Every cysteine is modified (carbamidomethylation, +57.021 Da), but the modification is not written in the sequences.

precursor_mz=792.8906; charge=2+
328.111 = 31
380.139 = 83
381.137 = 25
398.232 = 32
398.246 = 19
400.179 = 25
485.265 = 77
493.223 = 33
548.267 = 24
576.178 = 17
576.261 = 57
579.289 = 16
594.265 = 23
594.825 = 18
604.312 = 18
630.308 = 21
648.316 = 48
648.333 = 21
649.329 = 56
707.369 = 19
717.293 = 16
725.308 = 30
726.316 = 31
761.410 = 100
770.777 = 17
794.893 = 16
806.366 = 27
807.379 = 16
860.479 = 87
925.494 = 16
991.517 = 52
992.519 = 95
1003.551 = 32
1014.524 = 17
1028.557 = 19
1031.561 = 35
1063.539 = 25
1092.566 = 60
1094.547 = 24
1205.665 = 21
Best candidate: TDYLTMVLYSPGPK, 99%
Mods: none | Molecular formula: C73H113N15O22S | Share of listed intensity explained: 52% | Cleavages seen: 8 of 13 | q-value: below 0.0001 | Observed mass: 1583.767 Da
Annotated peaks: 380.139 b3, 398.232 y4, 485.265 y5, 493.223 b4, 576.261 b5-H2O, 594.265 b5, 630.308 y6-H2O, 648.333 y6, 725.308 b6, 761.410 y7, 806.366 b7-H2O, 860.479 y8, 991.517 y9, 1092.566 y10, 1205.665 y11

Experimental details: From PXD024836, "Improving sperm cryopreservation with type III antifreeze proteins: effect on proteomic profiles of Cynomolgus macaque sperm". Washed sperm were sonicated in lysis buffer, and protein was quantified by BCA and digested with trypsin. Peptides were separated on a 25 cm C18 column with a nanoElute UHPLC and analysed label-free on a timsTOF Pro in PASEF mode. Sample conditions: organism: Macaca fascicularis; material: sperm. Proteins were cut into peptides with trypsin. Recorded on timsTOF Pro.